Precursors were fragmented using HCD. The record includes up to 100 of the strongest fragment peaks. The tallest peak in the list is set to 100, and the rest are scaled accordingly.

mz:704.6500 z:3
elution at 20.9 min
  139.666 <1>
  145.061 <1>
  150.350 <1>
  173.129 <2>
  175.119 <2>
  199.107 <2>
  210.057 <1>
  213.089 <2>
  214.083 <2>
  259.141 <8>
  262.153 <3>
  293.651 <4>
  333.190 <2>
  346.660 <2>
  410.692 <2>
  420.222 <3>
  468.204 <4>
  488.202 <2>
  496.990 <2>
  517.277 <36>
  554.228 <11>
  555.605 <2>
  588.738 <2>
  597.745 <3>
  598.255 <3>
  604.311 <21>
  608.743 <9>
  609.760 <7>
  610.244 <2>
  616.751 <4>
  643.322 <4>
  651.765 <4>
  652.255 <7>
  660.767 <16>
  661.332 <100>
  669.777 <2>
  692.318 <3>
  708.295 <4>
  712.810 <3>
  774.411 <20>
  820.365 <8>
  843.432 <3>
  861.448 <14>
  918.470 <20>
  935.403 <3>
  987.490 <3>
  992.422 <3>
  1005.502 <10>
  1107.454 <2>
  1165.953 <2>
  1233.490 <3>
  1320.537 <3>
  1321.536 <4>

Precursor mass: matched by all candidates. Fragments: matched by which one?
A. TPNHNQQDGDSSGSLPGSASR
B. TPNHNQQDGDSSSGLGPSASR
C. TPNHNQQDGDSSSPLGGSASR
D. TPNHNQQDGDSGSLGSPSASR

Option D. Matched ions (b and y): 19 for A, 19 for B, 17 for C and 24 for D.

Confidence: 0.90
Annotation: 145.061 (int SG); 175.119 (y1); 199.107 (b2); 259.141 (y5 2+); 262.153 (y2); 293.651 (y6-H2O 2+); 333.190 (y3); 346.660 (b6 2+); 410.692 (b7 2+); 420.222 (y4); 468.204 (b8 2+); 488.202 (b9-NH3 2+); 517.277 (y5); 554.228 (b10 2+); 588.738 (b11-H2O 2+); 597.745 (b11 2+); 604.311 (y6); 643.322 (y7-H2O); 660.767 (b13-H2O 2+); 661.332 (y7); 669.777 (b13 2+); 692.318 (b6); 774.411 (y8); 820.365 (b7); 843.432 (y9-H2O); 861.448 (y9); 918.470 (y10); 935.403 (b8); 987.490 (y11-H2O); 992.422 (b9); 1005.502 (y11); 1107.454 (b10); 1233.490 (b12-H2O); 1320.537 (b13-H2O); 1321.536 (b13-H2O 13C)